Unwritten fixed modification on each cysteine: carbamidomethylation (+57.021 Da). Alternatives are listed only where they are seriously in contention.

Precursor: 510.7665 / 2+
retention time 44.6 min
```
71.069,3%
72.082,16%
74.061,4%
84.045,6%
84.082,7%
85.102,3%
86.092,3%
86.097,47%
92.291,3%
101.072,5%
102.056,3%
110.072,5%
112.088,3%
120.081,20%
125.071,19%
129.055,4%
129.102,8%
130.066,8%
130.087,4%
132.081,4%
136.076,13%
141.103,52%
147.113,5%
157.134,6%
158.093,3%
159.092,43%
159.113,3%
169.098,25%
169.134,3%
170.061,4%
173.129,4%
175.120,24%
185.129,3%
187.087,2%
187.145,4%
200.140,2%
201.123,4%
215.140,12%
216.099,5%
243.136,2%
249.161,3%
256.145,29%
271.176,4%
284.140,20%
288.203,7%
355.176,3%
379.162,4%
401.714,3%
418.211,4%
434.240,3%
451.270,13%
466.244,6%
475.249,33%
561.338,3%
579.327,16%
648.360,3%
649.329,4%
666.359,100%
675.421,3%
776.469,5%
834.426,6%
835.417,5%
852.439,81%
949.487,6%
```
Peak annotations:
175.120	y_1 +R
288.203	y_2 +L
451.270	y_3 +Y
579.327	y_4 +Q
666.359	y_5 +S
852.439	y_6 +W
949.487	y_7 +P
475.249	y_7++
169.098	b_2 +AP
355.176	b_3 +W
158.093	y_1-NH3
271.176	y_2-NH3
434.240	y_3-NH3
649.329	y_5-NH3
834.426	y_6-H2O
835.417	y_6-NH3
418.211	y_6-NH3++
466.244	y_7-H2O++
141.103	a_2
216.099	SQ internal
256.145	PW-CO internal
284.140	PW internal
379.162	SQY internal
84.045	Imm-Q-NH3
86.097	Imm-L/I
101.072	Imm-Q
112.088	Imm-R-NH3
136.076	Imm-Y
159.092	Imm-W
Sequences that fit:
- APWSQYLR - 0.99
PTMs: none
Formula: C48H69N13O12
Precursor mass error: -0.4 ppm
Intensity explained: 75%
Bonds covered: 7 of 7
Taxon: Gibberella zeae
Order not fixed by the main ion series: none

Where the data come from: The material is from Fusarium graminearum. Experimental condition: extract: stress granule-enriched fraction. Cleavage enzyme: trypsin. What were the spectra measured on? Q Exactive.